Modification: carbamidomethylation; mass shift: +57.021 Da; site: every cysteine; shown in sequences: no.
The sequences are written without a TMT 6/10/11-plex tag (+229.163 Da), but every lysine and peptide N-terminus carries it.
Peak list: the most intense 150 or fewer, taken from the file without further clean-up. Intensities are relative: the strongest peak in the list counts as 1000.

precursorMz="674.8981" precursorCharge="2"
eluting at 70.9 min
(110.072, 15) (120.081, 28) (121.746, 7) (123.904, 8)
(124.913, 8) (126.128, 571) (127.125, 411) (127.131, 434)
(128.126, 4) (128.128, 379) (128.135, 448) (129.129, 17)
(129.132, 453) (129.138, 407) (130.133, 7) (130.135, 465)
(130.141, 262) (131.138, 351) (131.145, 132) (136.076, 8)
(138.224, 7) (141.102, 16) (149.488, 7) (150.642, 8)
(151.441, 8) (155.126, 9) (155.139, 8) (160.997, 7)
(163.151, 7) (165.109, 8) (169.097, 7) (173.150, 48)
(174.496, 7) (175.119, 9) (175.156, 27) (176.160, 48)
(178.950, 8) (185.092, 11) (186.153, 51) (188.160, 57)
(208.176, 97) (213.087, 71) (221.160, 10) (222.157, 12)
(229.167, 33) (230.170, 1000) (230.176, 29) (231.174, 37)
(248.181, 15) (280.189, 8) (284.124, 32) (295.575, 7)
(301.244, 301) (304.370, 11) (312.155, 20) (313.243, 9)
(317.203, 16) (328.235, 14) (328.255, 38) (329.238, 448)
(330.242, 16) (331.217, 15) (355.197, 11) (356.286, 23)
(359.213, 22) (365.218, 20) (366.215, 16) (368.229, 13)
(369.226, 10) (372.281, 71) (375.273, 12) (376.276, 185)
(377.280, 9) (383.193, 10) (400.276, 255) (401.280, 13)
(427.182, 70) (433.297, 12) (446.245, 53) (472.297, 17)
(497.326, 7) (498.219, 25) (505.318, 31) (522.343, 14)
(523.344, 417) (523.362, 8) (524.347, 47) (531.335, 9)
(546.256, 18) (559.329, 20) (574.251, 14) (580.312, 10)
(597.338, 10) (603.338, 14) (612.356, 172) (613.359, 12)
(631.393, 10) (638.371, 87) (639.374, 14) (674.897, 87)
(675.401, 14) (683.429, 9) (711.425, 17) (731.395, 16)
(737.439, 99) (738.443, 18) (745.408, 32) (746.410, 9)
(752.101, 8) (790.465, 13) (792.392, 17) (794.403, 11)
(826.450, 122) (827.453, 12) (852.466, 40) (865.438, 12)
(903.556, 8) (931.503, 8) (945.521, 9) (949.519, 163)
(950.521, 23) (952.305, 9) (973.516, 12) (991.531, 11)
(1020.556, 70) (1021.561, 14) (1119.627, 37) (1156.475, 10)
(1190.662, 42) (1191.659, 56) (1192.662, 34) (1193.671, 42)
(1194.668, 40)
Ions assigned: 120.081 is imm(F), 126.128 is reporter, 127.125 is reporter, 127.131 is reporter, 128.126 is reporter, 128.128 is reporter, 128.135 is reporter, 129.129 is reporter, 129.132 is reporter, 129.138 is reporter, 130.133 is reporter, 130.135 is reporter, 130.141 is reporter, 131.138 is reporter, 131.145 is reporter, 141.102 is internal AP-CO, 169.097 is internal AP, 185.092 is internal PD-CO, 213.087 is internal PD, 230.170 is whole tag, 231.174 is whole tag M+1, 284.124 is internal APD, 301.244 is a1, 312.155 is internal PDV, 329.238 is b1, 330.242 is b1 M+1, 369.226 is y4(2+), 372.281 is a2, 376.276 is y1, 377.280 is y1 M+1, 383.193 is internal APDV, 400.276 is b2, 401.280 is b2 M+1, 427.182 is internal PDVD, 497.326 is b3, 523.344 is y2, 524.347 is y2 M+1, 574.251 is internal PDVDF, 612.356 is b4, 613.359 is b4 M+1, 638.371 is y3, 639.374 is y3 M+1, 674.897 is prec(2+), 675.401 is prec(2+) M+1, 683.429 is a5, 711.425 is b5, 737.439 is y4, 738.443 is y4 M+1, 826.450 is b6, 827.453 is b6 M+1, 852.466 is y5, 931.503 is y6-H2O, 945.521 is a7, 949.519 is y6, 950.521 is y6 M+1, 973.516 is b7, 1020.556 is y7, 1021.561 is y7 M+1
Match: VAPDVDFK
Match confidence: 99%
Modified residues: only the fixed ones
Formula: C57[13C]8H103N11[15N]2O17
Monoisotopic mass: 1347.7804 Da
Precursor error: +0.9 ppm
Intensity explained: 85%
Cleavages seen: 7 of 7
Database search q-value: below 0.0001
Species: Homo sapiens
Precursor neutral mass: 1347.782 Da
Stretches of unproven order: none

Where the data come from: The specimen is from Homo sapiens. Sample details: run type: fraction series; material: cells; fraction: 4. The protease used was trypsin. The instrument was Q Exactive HF, and the fragmentation method was HCD.